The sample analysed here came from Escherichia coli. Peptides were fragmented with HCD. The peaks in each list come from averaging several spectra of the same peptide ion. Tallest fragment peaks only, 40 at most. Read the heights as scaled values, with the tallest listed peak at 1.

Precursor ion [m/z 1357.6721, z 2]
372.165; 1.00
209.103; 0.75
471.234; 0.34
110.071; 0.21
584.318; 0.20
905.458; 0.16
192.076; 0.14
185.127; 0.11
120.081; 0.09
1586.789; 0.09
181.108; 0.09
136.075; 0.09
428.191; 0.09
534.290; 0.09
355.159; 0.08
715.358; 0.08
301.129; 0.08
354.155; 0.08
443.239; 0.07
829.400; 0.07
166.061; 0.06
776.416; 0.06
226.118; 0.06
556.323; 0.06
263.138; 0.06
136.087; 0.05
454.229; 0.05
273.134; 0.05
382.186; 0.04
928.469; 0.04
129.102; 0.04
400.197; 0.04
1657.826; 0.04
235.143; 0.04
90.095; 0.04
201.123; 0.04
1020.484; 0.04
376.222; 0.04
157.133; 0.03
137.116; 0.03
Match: AHYVLMNVEAPQEVIDELETTFR[+10.0083] (confidence 99%)
Molecular formula: C114[13C]6H186N26[15N]4O39S | Calculated monoisotopic mass: 2713.3297 Da | Share of listed intensity explained: 88% | From protein: Small ribosomal subunit protein bS6 (rpsF, P02358) | Protein positions: 57-79 | Taxon: Escherichia coli | Residues the ladder does not order: A1-H2, P11-I15, L18-E19, T20-F22
Annotation:
- 110.07: imm. H
- 120.08: imm. F
- 136.08: imm. Y
- 181.11: a2
- 185.13: y1
- 209.10: b2
- 226.12: internal PQ
- 235.14: internal YV-28
- 263.14: internal YV
- 273.13: internal HY-28
- 301.13: internal HY
- 354.16: b3-18
- 355.16: internal PQE
- 372.17: b3
- 376.22: internal YVL
- 400.20: internal HYV
- 443.24: a4
- 454.23: internal PQEV
- 471.23: b4
- 534.29: y4
- 556.32: a5
- 584.32: b5
- 715.36: b6
- 776.42: y6
- 829.40: b7
- 905.46: y7
- 928.47: b8
- 1020.48: y8
- 1586.79: y13
- 1657.83: y14